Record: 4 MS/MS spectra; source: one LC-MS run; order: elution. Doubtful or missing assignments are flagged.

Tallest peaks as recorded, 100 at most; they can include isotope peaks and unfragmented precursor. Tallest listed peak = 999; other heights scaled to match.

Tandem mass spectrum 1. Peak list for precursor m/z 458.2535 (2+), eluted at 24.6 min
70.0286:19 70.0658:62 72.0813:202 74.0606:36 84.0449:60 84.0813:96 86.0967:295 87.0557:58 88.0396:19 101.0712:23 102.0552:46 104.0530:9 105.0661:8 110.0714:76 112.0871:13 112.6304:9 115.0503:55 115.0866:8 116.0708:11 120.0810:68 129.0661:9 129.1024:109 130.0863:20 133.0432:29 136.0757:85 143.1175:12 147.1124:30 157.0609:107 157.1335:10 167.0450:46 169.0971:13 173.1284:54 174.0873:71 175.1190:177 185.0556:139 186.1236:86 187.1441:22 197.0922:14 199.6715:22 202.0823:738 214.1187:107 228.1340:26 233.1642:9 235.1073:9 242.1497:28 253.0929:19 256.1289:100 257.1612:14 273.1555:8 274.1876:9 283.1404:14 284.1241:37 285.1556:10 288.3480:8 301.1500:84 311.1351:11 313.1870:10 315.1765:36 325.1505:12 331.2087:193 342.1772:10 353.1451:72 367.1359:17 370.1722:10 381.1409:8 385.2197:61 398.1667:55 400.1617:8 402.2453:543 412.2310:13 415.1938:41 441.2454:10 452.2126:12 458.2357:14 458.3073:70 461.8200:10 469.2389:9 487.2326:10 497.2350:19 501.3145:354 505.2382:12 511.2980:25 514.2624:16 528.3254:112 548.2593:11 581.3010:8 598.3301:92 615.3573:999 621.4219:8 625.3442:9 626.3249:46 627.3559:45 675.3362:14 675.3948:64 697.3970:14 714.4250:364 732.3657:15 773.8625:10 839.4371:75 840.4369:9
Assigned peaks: {"175.1190": "y1 +R", "274.1876": "y2 +V", "331.2087": "y3 +G", "402.2453": "y4 +A", "501.3145": "y5 +V", "615.3573": "y6 +N", "714.4250": "y7 +V", "202.0823": "b2 +SN", "301.1500": "b3 +V", "415.1938": "b4 +N", "514.2624": "b5 +V", "257.1612": "y2-NH3", "385.2197": "y4-NH3", "598.3301": "y6-NH3", "697.3970": "y7-NH3", "185.0556": "b2-NH3", "283.1404": "b3-H2O", "284.1241": "b3-NH3", "398.1667": "b4-NH3", "497.2350": "b5-NH3", "174.0873": "a2", "273.1555": "a3", "101.0712": "int(AG-CO)", "129.0661": "int(AG)", "186.1236": "int(NV-CO)", "214.1187": "int(NV)", "228.1340": "int(VAG)", "285.1556": "int(NVA)", "313.1870": "int(VNV)", "342.1772": "int(NVAG)", "72.0813": "V immonium", "87.0557": "N immonium", "112.0871": "R-NH3 immonium"}
Proposed peptides:
1. SNVNVAGVR (0.99)

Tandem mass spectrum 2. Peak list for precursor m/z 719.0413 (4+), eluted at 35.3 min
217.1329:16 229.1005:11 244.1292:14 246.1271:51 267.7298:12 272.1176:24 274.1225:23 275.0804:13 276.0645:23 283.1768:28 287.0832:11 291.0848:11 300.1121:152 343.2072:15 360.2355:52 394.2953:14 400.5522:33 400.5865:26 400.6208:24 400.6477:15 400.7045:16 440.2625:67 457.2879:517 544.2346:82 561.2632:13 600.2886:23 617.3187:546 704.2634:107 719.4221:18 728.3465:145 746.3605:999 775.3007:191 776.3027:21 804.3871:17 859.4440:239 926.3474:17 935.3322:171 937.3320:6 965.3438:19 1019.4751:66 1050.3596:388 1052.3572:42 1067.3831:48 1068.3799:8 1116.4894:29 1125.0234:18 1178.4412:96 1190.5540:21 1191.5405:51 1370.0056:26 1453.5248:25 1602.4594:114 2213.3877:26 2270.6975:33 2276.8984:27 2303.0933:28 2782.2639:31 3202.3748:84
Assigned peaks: {"360.2355": "y3 +GKR", "457.2879": "y4 +P", "617.3187": "y5 +C(cam)", "746.3605": "y6 +E", "859.4440": "y7 +I", "1019.4751": "y8 +C(cam)", "300.1121": "b2 +C(pyrocam)R", "544.2346": "b4 +PF", "704.2634": "b5 +C(cam)", "775.3007": "b6 +A", "935.3322": "b7 +C(cam)", "1050.3596": "b8 +D", "343.2072": "y3-NH3", "440.2625": "y4-NH3", "600.2886": "y5-NH3", "728.3465": "y6-H2O", "1116.4894": "y9-NH3", "272.1176": "a2", "244.1292": "int(DK)", "246.1271": "int(C(cam)I-CO)", "274.1225": "int(C(cam)I)", "275.0804": "int(NC(cam))", "276.0645": "int(C(cam)D)", "283.1768": "int(PGK)", "561.2632": "int(RPFC(cam))", "776.3027": "b6 isotope"}
Proposed peptides:
1. C(pyrocam)RPFC(cam)AC(cam)DKC(cam)DTEGNC(cam)IEC(cam)PGKR (0.75)

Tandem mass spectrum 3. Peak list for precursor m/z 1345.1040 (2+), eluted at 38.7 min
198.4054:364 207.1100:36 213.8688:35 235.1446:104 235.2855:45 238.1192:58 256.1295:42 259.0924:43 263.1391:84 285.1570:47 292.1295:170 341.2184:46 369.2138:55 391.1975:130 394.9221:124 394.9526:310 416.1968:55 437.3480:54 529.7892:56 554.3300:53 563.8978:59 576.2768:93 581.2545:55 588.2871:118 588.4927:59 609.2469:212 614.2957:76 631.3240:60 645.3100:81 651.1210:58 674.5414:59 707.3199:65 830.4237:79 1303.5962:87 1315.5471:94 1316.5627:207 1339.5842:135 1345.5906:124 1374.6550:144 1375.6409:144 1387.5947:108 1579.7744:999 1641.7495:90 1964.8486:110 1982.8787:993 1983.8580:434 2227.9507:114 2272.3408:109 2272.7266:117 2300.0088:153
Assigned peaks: {"588.2871": "y5", "645.3100": "y6 +G", "830.4237": "y8 +GK", "1303.5962": "y15", "1374.6550": "y16 +A", "1982.8787": "y22", "2227.9507": "y25 +GGM", "263.1391": "b2 +VY", "391.1975": "b3 +Q", "576.2768": "b6 +AGG", "707.3199": "b7 +M", "1315.5471": "b13", "2300.0088": "b26", "259.0924": "y2-H2O", "1964.8486": "y22-H2O", "235.1446": "a2", "238.1192": "int(GPT-H2O)", "256.1295": "int(GPT)", "369.2138": "int(GPTI)", "609.2469": "int(PGGMHE)"}
Proposed peptides:
1. VYQAGGMPGGMHEASGAGGGSGKGPTIEE (0.90)

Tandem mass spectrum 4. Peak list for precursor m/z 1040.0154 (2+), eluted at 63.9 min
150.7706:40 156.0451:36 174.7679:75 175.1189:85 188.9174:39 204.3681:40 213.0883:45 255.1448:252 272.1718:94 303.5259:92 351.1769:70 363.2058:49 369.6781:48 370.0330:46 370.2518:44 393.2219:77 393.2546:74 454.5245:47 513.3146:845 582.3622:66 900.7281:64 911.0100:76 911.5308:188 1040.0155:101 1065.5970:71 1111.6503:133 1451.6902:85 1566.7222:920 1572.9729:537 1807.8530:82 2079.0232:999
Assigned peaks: {"175.1189": "y1 +R", "272.1718": "y2 +P", "513.3146": "y4 +LQ", "911.5308": "y8", "1111.6503": "y10 +TV", "1451.6902": "b13", "1566.7222": "b14 +D", "1807.8530": "b16 +LQ", "255.1448": "y2-NH3", "1040.0155": "precursor++", "2079.0232": "precursor", "351.1769": "int(PN(-nh3)R)"}
Proposed peptides:
1. C(cam)DNEPN(-nh3)RVTVGLLDLQPR (0.20)
2. C(cam)DN(-nh3)EPNRVTVGLLDLQPR (0.20)
Localization is not certain.

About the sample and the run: Taxonomy: Schistosoma mansoni. Conditions of this sample: material: esophageal fragment; time: adult, 45 days after mouse infection. Proteolysis: trypsin.